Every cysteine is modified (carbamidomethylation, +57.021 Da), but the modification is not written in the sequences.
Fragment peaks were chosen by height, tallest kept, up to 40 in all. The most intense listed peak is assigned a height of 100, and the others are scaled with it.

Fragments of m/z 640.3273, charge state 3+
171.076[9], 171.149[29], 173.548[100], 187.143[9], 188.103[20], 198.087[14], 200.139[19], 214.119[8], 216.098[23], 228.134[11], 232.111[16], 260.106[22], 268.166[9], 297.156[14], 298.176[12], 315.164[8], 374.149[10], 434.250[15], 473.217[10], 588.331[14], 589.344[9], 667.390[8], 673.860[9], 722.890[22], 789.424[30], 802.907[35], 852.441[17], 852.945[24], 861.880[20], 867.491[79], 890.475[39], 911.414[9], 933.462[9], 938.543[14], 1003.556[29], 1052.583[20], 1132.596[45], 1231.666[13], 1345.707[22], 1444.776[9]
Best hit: NTVCVNVELTAEQWKK
Probability: 99%
Also possible: nothing close
Formula: C83H135N23O27S; Theoretical neutral mass: 1917.9618 Da; Mass error: -0.9 ppm; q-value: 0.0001; Protein match: Kinesin-1 heavy chain (Kif5b, Q61768); Protein positions: 327-342; Organism: Mus musculus; Precursor neutral mass: 1917.960 Da; Residues whose order the peaks leave open: N1-T2, A11-E12, Q13-K16
Ions assigned:
171.076[9] (n/a), 171.149[29] (n/a), 173.548[100] (n/a), 187.143[9] (n/a), 188.103[20] (a2), 198.087[14] (b2-H2O), 200.139[19] (n/a), 214.119[8] (int. VN), 216.098[23] (b2), 228.134[11] (n/a), 232.111[16] (int. VC-CO), 260.106[22] (int. VC), 268.166[9] (n/a), 297.156[14] (b3-H2O), 298.176[12] (n/a), 315.164[8] (b3), 374.149[10] (int. CVN), 434.250[15] (n/a), 473.217[10] (int. VCVN), 588.331[14] (n/a), 589.344[9] (y4), 667.390[8] (n/a), 673.860[9] (n/a), 722.890[22] (y12(2+)), 789.424[30] (y6), 802.907[35] (y13(2+)), 852.441[17] (y14(2+)), 852.945[24] (y14(2+)+i), 861.880[20] (n/a), 867.491[79] (n/a), 890.475[39] (y7), 911.414[9] (n/a), 933.462[9] (n/a), 938.543[14] (n/a), 1003.556[29] (y8), 1052.583[20] (n/a), 1132.596[45] (y9), 1231.666[13] (y10), 1345.707[22] (y11), 1444.776[9] (y12)

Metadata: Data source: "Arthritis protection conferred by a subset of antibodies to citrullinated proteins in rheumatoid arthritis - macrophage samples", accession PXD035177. Taxonomy: Mus musculus. The sample: material: macrophage protein extract; treatment: LPS stimulation overnight; dose: 500 ng/ml LPS; extract: immunoprecipitation with biotinylated monoclonal antibody. Protein cleavage by trypsin. These are HCD spectra acquired on Orbitrap Fusion Lumos.